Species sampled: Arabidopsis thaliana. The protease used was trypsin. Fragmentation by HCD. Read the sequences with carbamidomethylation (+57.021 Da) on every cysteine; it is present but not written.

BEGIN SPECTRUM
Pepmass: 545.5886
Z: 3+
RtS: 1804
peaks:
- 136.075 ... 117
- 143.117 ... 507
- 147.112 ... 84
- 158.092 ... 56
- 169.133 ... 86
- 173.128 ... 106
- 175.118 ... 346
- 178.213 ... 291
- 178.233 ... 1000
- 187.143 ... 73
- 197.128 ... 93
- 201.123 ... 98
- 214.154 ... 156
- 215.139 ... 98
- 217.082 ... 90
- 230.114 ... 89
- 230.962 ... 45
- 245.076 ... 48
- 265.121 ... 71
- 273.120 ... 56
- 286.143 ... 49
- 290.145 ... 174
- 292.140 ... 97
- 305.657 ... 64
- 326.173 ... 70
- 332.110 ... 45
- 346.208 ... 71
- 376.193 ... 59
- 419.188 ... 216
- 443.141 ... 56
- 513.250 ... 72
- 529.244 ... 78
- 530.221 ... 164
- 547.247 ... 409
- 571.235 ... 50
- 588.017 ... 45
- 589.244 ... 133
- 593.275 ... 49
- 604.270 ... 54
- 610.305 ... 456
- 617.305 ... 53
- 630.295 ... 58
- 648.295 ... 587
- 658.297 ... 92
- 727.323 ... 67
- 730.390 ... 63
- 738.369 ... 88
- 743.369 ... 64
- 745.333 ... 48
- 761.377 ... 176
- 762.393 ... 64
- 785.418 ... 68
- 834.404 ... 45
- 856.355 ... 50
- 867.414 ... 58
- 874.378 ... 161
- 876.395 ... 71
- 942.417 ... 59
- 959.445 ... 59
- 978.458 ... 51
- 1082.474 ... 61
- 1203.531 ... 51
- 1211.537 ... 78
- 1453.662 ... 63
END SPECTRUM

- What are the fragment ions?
  y1 +R at 175.118 | y2 +D at 290.145 | y3 +E at 419.188 | y4 +Q at 547.247 | y5 +T at 648.295 | y6 +L at 761.377 | b3 +GDI at 286.143 | b6 +KDE at 658.297 | b7 +S at 745.333 | b8 +E at 874.378 | y1-17 at 158.092 | y2-17 at 273.120 | y4-17 at 530.221 | y4-18^2 at 265.121 | y6-18 at 743.369 | y8-18 at 959.445 | b7-18 at 727.323 | internal DES at 332.110

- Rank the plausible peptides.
  1) GDIKDESELTQEDR 99%

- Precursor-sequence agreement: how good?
  The calculated value is m/z 545.5883, and the resulting error is +0.5 ppm.

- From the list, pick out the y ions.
  y1, y2, y3, y4, y5 and y6.

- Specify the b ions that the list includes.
  b3, b6, b7 and b8.

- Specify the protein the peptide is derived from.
  M phase phosphoprotein 10 (MPP10, Q9FJY5), residues 480 to 493; the same sequence is also encoded elsewhere (other genes: 3).